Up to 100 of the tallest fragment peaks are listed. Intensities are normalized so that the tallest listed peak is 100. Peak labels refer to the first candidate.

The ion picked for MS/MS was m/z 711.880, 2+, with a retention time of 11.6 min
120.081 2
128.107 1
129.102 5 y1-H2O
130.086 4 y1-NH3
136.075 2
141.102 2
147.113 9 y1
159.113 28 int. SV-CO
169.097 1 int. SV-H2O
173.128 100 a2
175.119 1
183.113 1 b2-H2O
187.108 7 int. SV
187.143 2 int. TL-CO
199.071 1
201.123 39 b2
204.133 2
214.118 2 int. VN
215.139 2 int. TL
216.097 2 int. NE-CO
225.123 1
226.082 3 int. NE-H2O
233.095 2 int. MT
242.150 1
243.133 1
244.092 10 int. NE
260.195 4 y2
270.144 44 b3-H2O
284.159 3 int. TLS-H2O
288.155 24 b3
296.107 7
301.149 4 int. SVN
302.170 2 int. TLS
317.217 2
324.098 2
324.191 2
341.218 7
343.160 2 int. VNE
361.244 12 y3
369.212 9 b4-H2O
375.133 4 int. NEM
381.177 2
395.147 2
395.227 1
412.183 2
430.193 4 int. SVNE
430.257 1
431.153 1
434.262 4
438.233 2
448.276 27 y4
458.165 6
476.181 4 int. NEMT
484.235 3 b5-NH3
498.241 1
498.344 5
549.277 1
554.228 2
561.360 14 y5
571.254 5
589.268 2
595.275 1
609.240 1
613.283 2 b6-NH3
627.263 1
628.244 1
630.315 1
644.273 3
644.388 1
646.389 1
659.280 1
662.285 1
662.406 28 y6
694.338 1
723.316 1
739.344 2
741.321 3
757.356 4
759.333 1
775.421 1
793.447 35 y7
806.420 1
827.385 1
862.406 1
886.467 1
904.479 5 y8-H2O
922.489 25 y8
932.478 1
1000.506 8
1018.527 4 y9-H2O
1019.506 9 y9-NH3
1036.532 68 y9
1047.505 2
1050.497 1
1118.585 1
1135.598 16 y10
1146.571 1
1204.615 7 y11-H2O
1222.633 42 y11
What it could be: {"SLSVNEMTLSTLK": "very strong, 99%"}
Calculated mass: 1421.7436 Da | Backbone bonds with an ion: 11 of 12

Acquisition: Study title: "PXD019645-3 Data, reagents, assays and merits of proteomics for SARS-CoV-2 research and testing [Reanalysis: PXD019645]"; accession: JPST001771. Cell lysates digested, peptides fractionated into many fractions (possibly stable isotope labelled), analysed by LC-MS/MS on an Orbitrap Fusion Lumos; reanalysed with MaxQuant. Sample conditions: material: cells. Enzymatic digestion was performed using trypsin. Mass spectrometer: Orbitrap Fusion Lumos.